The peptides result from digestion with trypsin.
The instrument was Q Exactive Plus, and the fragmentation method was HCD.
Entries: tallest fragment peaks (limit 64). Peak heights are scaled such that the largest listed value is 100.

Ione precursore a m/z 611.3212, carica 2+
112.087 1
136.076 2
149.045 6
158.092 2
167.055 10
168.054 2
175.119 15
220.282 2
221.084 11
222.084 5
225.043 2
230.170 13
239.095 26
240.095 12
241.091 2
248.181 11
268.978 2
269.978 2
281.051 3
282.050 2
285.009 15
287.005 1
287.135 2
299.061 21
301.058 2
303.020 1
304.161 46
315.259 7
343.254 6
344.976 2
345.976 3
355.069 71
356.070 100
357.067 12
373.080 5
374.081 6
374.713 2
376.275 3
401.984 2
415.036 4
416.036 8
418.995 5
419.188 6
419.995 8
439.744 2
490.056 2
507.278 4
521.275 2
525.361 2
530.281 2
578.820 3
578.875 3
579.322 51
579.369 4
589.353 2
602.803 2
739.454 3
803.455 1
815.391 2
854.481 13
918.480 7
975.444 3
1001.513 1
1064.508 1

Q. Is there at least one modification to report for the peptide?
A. Modified: yes (a TMT 6/10/11-plex tag on the N-terminus and oxidation on M2).

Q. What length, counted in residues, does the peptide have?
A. Number of residues: 8.

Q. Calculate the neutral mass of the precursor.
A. Neutral mass = 2 × (m/z − 1.00728) = 1220.628 Da.

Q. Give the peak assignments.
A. 112.087 is R-NH3 immonium; 158.092 is y1-NH3; 175.119 is y1; 230.170 is tag ion; 287.135 is y2-NH3; 304.161 is y2; 315.259 is a1; 343.254 is b1; 419.188 is y3; 525.361 is b3-CH4SO; 579.322 is precursor-CH4SO^2+; 589.353 is b3; 602.803 is precursor-NH3^2+; 739.454 is b5-CH4SO; 803.455 is b5; 815.391 is y7-CH4SO; 854.481 is b6-CH4SO; 918.480 is b6

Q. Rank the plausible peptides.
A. [TMT6plex]-IM[Oxidation]VVDDER
Conf.: near certain
Not ruled out: nothing close

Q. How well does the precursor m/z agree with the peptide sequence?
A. Expected m/z 611.3210; deviation +0.4 ppm.

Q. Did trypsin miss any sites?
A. None were missed.

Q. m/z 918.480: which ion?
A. Ion b6 is the peak at m/z 918.480: the first 6 residues (IMVVDD), charge 1+.